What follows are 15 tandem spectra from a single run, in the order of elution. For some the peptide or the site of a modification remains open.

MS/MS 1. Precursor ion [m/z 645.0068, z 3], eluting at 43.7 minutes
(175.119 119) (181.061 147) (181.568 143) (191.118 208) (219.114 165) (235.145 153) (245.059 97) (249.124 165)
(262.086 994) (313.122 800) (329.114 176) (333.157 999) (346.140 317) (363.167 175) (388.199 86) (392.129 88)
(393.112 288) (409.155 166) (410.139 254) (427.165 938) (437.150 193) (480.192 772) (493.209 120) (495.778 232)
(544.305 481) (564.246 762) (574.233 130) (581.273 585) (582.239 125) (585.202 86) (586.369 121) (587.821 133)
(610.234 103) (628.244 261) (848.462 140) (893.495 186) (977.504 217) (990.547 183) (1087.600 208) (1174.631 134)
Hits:
  APSSVSMVSPPPLHK[Acetyl]NSR (probable)
Precursor error: +5.1 ppm
Matched intensity: 14%
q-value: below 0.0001
Protein's organism: Saccharomyces cerevisiae
Matched peaks: y1 at 175.119; y8^2 at 495.778; y9^2 at 544.305; y10^2 at 587.821; y7 at 893.495; y8 at 990.547; y9 at 1087.600; y10 at 1174.631

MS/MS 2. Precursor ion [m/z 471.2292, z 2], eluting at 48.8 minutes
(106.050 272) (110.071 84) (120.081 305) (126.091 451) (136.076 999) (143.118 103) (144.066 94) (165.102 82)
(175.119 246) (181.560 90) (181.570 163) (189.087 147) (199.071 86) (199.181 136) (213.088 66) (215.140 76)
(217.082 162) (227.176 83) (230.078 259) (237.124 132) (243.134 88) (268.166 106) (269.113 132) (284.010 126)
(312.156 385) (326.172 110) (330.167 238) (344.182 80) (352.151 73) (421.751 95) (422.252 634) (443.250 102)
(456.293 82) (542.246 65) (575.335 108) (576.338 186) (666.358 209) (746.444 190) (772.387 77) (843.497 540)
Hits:
  DTLIETYS (probable)
Precursor error: +5.2 ppm
Matched intensity: 36%
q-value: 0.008
Protein's organism: Saccharomyces cerevisiae
Matched peaks: y1 at 106.050; imm(Y) at 136.076; a2 at 189.087; b2-18 at 199.071; b2 at 217.082; y2 at 269.113; b3-18 at 312.156; internal-IET-18 at 326.172; b3 at 330.167; internal-IET at 344.182; y3-18 at 352.151; b4 at 443.250

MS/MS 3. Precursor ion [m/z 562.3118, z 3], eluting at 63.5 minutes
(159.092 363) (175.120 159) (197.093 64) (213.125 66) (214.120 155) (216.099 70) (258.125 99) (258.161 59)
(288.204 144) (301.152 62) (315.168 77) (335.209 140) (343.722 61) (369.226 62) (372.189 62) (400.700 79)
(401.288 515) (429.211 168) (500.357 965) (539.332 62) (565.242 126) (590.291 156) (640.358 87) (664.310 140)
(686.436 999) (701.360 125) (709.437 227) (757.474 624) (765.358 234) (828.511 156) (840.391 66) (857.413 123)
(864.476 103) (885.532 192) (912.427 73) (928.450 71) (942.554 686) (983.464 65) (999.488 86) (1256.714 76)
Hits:
  VNSQSGK[Acetyl]GGAAWVILR (secure)
Precursor error: +4.7 ppm
Matched intensity: 80%
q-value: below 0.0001
Protein's organism: Saccharomyces cerevisiae
Matched peaks: imm(W) at 159.092; y1 at 175.120; b2-17 at 197.093; b2 at 214.120; internal-SQ at 216.099; internal-AW at 258.125; y2 at 288.204; b3 at 301.152; internal-SGK[Acetyl] at 315.168; y5-17^2 at 335.209; y5^2 at 343.722; b7^2 at 372.189; b8^2 at 400.700; y3 at 401.288; b4 at 429.211; y4 at 500.357; y5 at 686.436; y6 at 757.474; y7 at 828.511; b9-17 at 840.391; b9 at 857.413; y8 at 885.532; b10 at 928.450; y9 at 942.554; b11 at 999.488; y12 at 1256.714

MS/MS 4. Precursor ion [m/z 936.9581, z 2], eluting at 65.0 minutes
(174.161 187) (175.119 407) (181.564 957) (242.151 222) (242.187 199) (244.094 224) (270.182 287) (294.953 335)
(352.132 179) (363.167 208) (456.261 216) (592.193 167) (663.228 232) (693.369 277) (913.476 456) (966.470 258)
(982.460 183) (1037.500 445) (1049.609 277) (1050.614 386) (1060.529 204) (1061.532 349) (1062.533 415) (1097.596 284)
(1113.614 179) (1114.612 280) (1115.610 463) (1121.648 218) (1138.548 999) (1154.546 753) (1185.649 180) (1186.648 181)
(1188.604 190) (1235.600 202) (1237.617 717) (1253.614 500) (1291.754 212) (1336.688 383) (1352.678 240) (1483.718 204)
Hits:
  [Acetyl]-M[Oxidation]GTEDAIALPNSTLEPR (uncertain)
Matched peaks: y1 at 175.119; b5 at 592.193; b6 at 663.228; y8 at 913.476; y10 at 1097.596

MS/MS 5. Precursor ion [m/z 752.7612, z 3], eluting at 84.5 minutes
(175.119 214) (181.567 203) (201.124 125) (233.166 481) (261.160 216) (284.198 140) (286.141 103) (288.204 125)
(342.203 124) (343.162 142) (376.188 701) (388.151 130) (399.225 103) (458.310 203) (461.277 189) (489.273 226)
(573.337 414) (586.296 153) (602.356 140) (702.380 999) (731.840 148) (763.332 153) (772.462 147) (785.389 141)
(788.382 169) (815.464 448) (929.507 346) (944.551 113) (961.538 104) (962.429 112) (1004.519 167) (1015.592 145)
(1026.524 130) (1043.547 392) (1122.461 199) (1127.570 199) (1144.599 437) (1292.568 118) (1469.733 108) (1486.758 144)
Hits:
  K[Acetyl]TSTGLQLEQLANTNLLTIR (uncertain)
  GIDLLDKLLAYDPINRISAR (outside chance)
Matched peaks, taking the likeliest candidate: y1 at 175.119; y2 at 288.204; y8 at 944.551; y9 at 1015.592

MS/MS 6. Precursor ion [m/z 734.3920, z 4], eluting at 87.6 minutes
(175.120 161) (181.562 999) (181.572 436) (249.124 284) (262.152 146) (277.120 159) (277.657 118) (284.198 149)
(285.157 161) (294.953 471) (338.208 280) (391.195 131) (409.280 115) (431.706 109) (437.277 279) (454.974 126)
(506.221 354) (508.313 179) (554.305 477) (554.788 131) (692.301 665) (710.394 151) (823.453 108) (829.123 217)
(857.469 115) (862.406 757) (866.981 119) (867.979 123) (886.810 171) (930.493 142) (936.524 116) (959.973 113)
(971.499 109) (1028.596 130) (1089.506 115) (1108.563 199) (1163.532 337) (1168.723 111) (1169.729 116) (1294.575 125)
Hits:
  FESSPHYQLIK[Acetyl]ELLVHNFGVPPNAR (probable)
Precursor error: +6.8 ppm
Matched intensity: 25%
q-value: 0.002
Protein's organism: Saccharomyces cerevisiae
Matched peaks: y1 at 175.120; a2 at 249.124; b2 at 277.120; y5^2 at 277.657; y5 at 554.305; y10^2 at 554.788; y7 at 710.394; y8 at 857.469; y15^2 at 866.981; y23^3 at 886.810; y9 at 971.499; b9 at 1089.506; y10 at 1108.563

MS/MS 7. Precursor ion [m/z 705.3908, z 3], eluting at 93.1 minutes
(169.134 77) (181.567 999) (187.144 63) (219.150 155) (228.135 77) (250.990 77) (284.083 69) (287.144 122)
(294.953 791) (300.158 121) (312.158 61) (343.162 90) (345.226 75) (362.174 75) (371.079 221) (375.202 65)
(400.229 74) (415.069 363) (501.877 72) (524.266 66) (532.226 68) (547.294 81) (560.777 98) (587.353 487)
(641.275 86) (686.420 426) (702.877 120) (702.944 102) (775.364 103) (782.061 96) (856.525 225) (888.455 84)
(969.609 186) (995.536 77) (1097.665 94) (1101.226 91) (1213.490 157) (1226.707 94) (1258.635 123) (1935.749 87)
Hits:
  VFDALNDLEQLK[Acetyl]VGVNAVK (probable)
Precursor error: +4.1 ppm
Matched intensity: 34%
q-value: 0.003
Protein's organism: Saccharomyces cerevisiae
Matched peaks: a2 at 219.150; internal-DAL at 300.158; internal-LND at 343.162; b3 at 362.174; y6 at 587.353; y7 at 686.420; b7 at 775.364; y8 at 856.525; b8 at 888.455; y9 at 969.609; y10 at 1097.665; y11 at 1226.707; b11 at 1258.635

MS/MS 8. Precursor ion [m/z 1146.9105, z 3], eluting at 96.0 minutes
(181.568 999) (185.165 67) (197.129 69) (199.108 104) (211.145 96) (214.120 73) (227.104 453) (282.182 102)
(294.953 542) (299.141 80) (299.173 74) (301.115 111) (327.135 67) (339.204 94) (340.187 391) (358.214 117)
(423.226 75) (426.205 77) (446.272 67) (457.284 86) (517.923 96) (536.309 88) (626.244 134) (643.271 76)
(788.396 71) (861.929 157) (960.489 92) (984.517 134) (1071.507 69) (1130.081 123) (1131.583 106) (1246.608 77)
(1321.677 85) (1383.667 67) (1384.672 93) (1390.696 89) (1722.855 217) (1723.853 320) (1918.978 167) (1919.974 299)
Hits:
  VNENGEVYYIPEIPVPEIHDFPK[Acetyl]SHIVDF (probable)
Precursor error: +8.0 ppm
Matched intensity: 30%
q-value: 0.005
Protein's organism: Saccharomyces cerevisiae
Matched peaks: b2 at 214.120; b6-17 at 626.244; b6 at 643.271; y14^2 at 861.929; y8 at 984.517; y9 at 1131.583; y10 at 1246.608; y11 at 1383.667; y11+i at 1384.672; y14 at 1722.855; y14+i at 1723.853; y16 at 1918.978; y16+i at 1919.974

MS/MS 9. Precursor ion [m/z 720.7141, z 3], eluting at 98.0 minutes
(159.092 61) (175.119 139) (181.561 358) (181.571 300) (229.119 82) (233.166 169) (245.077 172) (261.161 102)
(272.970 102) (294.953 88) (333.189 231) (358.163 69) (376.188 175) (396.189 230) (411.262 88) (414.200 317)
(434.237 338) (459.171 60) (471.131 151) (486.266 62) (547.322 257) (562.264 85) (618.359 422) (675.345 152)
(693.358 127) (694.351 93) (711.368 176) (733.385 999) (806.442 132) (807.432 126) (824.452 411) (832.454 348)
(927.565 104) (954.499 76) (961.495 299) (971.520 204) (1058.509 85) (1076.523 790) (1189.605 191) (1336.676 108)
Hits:
  ENK[Acetyl]PSIIFIDEVDALTGTR (probable)
  [Acetyl]-ENKPSIIFIDEVDALTGTR (outside chance)
Precursor error: +4.4 ppm
Matched intensity: 82%
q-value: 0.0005
Protein's organism: Saccharomyces cerevisiae
Matched peaks, taking the likeliest candidate: y1 at 175.119; internal-ID at 229.119; internal-IF-28 at 233.166; internal-DE at 245.077; internal-IF at 261.161; y3 at 333.189; internal-IDE at 358.163; internal-FID at 376.188; b3-18 at 396.189; internal-PSII at 411.262; b3 at 414.200; y4 at 434.237; internal-DEVD at 459.171; b8^2 at 486.266; y5 at 547.322; y6 at 618.359; b6-18 at 693.358; b6 at 711.368; y7 at 733.385; b7-18 at 806.442; b7-17 at 807.432; b7 at 824.452; y8 at 832.454; b8-17 at 954.499; y9 at 961.495; b8 at 971.520; y10-18 at 1058.509; y10 at 1076.523; y11 at 1189.605; y12 at 1336.676

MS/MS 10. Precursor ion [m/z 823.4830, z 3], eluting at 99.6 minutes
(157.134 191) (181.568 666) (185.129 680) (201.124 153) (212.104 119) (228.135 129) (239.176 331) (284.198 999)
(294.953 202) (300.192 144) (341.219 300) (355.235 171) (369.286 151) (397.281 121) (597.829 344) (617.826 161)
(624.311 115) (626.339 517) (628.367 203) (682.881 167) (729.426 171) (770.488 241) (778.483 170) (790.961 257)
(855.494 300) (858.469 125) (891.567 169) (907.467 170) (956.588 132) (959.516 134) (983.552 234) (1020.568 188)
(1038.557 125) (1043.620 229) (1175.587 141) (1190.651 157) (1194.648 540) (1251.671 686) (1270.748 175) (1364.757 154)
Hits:
  SIVVGVIGYPNVGK[Acetyl]SSVINALLAR (probable)
Precursor error: +4.4 ppm
Matched intensity: 13%
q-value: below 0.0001
Protein's organism: Saccharomyces cerevisiae
Matched peaks: b2 at 201.124; b3 at 300.192; y7 at 770.488; y15^2 at 790.961; y9 at 956.588; y10 at 1043.620; y12 at 1270.748

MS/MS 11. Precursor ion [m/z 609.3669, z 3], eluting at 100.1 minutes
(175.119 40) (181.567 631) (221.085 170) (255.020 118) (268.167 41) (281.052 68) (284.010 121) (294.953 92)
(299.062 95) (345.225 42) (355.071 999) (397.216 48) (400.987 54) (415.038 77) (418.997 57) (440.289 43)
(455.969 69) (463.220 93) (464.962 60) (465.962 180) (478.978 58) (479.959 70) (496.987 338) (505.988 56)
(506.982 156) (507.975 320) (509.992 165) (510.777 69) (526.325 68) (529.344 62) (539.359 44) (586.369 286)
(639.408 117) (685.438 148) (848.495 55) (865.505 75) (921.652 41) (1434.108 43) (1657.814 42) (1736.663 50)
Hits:
  IELK[Acetyl]IPELYVGAIIGR (probable)
  [Acetyl]-IELKIPELYVGAIIGR (outside chance)
Precursor error: +4.1 ppm
Matched intensity: 17%
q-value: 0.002
Protein's organism: Saccharomyces cerevisiae
Matched peaks, taking the likeliest candidate: y1 at 175.119; y3 at 345.225; b4 at 526.325; y5 at 529.344; y6 at 586.369; b5 at 639.408; y7 at 685.438; y8 at 848.495; b7 at 865.505

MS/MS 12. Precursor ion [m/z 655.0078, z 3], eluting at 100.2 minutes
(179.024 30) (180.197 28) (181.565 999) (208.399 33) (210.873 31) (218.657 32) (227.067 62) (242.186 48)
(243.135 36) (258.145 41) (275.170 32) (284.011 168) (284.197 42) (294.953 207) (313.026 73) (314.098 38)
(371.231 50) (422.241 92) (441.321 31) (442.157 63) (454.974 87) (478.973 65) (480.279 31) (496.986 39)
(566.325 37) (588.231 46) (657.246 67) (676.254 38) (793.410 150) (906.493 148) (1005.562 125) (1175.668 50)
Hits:
  [Acetyl]-SDSQQSIK[Acetyl]VLEELFQK (probable)
Precursor error: +3.6 ppm
Matched intensity: 32%
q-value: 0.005
Protein's organism: Saccharomyces cerevisiae
Matched peaks: b2-18 at 227.067; y2-17 at 258.145; y2 at 275.170; b3-18 at 314.098; internal-SIK[Acetyl] at 371.231; y3 at 422.241; b4-18 at 442.157; b5 at 588.231; b6-18 at 657.246; y6 at 793.410; y7 at 906.493; y8 at 1005.562; y9 at 1175.668

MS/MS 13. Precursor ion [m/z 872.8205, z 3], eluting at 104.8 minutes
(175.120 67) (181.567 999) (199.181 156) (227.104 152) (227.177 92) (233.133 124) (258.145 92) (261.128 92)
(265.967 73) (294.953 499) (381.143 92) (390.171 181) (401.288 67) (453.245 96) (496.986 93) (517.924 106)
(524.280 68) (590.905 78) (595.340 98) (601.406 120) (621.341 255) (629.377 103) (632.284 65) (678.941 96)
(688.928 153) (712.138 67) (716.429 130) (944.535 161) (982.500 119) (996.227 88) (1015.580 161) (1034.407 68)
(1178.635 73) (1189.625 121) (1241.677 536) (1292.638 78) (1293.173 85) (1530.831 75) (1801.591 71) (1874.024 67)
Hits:
  LIFGTIASK[Acetyl]MSLAPEADLDSLIIR (probable)
Precursor error: +5.8 ppm
Matched intensity: 29%
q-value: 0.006
Protein's organism: Saccharomyces cerevisiae
Matched peaks: y1 at 175.120; a2 at 199.181; b2 at 227.177; y3 at 401.288; y5 at 601.406; y11^2 at 621.341; b7 at 716.429; y8 at 944.535; y9 at 1015.580; y11 at 1241.677

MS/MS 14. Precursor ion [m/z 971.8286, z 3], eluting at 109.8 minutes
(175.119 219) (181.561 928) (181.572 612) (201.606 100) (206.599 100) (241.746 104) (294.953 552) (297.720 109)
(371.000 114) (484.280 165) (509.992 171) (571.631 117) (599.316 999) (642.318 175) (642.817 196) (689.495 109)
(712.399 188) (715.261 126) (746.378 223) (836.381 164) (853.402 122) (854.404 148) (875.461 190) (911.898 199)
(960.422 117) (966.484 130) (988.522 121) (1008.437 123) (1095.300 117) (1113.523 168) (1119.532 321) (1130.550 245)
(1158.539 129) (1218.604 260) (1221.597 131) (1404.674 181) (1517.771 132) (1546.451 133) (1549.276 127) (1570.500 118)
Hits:
  QPEIGEQAIM[Oxidation]K[Acetyl]LLDAVDEYIPTPER (secure)
Precursor error: +5.6 ppm
Matched intensity: 38%
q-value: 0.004
Protein's organism: Saccharomyces cerevisiae
Matched peaks: y1 at 175.119; y5 at 599.316; b11^2 at 642.318; b11^2+i at 642.817; y6 at 712.399; b8-17 at 836.381; b8 at 853.402; y7 at 875.461; b9 at 966.484; b10 at 1113.523; y9 at 1119.532; y10 at 1218.604; y12 at 1404.674

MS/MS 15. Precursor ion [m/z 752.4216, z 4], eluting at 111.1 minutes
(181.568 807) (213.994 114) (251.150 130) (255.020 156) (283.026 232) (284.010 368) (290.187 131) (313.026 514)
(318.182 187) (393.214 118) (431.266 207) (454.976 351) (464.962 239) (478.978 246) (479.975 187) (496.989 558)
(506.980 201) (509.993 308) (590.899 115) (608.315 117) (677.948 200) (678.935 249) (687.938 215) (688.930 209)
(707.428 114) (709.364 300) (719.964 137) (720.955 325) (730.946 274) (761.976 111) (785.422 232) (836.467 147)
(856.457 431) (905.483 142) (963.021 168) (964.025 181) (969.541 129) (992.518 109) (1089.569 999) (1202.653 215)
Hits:
  K[Acetyl]FLPAADALLEMIVLHLPSPVTAQAYR (probable)
Precursor error: +5.3 ppm
Matched intensity: 34%
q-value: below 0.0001
Protein's organism: Saccharomyces cerevisiae
Matched peaks: a2 at 290.187; b2 at 318.182; b7^2 at 393.214; b3 at 431.266; y5 at 608.315; y6 at 709.364; b7 at 785.422; b8 at 856.457; y8 at 905.483; y17^2 at 963.021; b9 at 969.541; y9 at 992.518; y10 at 1089.569; y11 at 1202.653

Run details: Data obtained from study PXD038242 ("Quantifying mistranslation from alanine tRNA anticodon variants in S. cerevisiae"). Sample organism: Saccharomyces cerevisiae. The sample: material: cells; medium: medium lacking leucine and uracil. Digested with trypsin. Instrument = Orbitrap Eclipse; fragmentation = HCD.